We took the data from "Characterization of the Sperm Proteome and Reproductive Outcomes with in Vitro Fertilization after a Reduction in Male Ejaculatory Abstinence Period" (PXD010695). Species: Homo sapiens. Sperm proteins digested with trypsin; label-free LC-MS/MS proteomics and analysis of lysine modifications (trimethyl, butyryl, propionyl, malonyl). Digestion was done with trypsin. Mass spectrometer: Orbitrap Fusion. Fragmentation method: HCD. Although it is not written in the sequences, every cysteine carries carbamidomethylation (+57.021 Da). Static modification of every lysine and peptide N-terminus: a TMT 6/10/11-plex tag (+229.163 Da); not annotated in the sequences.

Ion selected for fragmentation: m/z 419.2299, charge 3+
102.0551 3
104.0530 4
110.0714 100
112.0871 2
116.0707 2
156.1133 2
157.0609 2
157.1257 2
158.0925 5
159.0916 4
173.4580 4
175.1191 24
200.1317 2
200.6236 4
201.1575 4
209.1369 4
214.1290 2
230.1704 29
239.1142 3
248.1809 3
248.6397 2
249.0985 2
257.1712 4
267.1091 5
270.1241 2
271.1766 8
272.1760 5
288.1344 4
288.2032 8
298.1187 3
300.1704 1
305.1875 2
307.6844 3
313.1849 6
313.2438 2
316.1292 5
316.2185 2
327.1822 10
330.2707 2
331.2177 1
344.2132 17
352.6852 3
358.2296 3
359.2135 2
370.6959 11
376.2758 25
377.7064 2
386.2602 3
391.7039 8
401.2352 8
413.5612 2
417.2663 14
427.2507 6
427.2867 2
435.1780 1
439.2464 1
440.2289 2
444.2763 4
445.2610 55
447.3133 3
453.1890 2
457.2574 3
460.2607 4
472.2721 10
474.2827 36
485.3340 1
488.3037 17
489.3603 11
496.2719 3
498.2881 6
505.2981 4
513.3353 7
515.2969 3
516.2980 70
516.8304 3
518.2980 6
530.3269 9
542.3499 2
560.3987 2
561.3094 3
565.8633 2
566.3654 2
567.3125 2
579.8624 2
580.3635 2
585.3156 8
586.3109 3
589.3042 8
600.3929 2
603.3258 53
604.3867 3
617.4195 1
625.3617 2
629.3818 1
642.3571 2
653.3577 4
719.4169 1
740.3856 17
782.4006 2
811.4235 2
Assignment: NTAHEWIR
Confidence: very strong, 99%
Chemical formula: C53[13C]4H87N16[15N]O15 | Mass error: +0.5 ppm | Intensity explained: 72% | Taxon: Homo sapiens
Marked peaks: 102.0551: Imm-E; 110.0714: Imm-H; 112.0871: Imm-R-NH3; 158.0925: y1-NH3; 159.0916: Imm-W; 175.1191: y1; 230.1704: intact tag; 239.1142: int HE-CO; 249.0985: int HE-H2O; 267.1091: int HE; 271.1766: y2-NH3; 272.1760: int WI-CO; 288.1344: int EW-CO; 288.2032: y2; 298.1187: int EW-H2O; 300.1704: int WI; 316.1292: int EW; 316.2185: a1; 327.1822: b4^2+; 344.2132: b1; 370.6959: y5^2+; 391.7039: b5^2+; 417.2663: a2; 427.2507: b2-H2O; 435.1780: int HEW-H2O; 445.2610: b2; 453.1890: int HEW; 457.2574: y3-NH3; 474.2827: y3; 488.3037: a3; 498.2881: b3-H2O; 516.2980: b3; 585.3156: y4-H2O; 603.3258: y4; 625.3617: a4; 653.3577: b4; 740.3856: y5; 782.4006: b5; 811.4235: y6